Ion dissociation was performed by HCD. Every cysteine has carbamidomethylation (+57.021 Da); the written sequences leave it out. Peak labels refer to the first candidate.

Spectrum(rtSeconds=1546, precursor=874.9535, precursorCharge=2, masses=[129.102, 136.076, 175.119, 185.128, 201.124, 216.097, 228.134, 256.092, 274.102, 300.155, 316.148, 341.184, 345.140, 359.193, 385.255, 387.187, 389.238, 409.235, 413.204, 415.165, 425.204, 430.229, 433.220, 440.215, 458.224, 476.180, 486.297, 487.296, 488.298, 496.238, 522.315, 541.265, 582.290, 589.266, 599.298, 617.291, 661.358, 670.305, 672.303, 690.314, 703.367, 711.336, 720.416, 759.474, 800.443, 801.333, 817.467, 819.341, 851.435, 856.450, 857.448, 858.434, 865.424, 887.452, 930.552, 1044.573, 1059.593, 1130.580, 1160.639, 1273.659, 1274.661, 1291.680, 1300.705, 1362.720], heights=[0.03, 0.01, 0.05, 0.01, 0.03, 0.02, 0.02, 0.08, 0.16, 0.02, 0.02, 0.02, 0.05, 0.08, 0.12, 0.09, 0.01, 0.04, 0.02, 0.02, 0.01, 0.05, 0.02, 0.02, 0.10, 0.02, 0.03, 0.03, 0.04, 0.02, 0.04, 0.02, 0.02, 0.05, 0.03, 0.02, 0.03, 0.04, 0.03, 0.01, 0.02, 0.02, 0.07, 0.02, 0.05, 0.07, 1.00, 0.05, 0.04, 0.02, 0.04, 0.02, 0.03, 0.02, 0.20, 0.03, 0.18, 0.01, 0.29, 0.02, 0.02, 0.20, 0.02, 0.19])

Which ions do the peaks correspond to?
y1 (175.119), y3 (385.255), y4 (522.315), y6 (720.416), y7 (817.467), y8 (930.552), y9 (1059.593), y10 (1160.639), y11 (1291.680), y12 (1362.720), b3 (274.102), b4 (387.187), b5 (458.224), b6 (589.266), b7 (690.314), y7-NH3 (800.443), y11-NH3 (1274.661), b3-H2O (256.092), b5-H2O (440.215), b7-H2O (672.303), a4 (359.193), a5 (430.229), IA internal (185.128), DIA internal (300.155), SDI internal (316.148), PPTH internal (433.220)

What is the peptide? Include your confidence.
1. ASDIAMTELPPTHPIR, probability 99%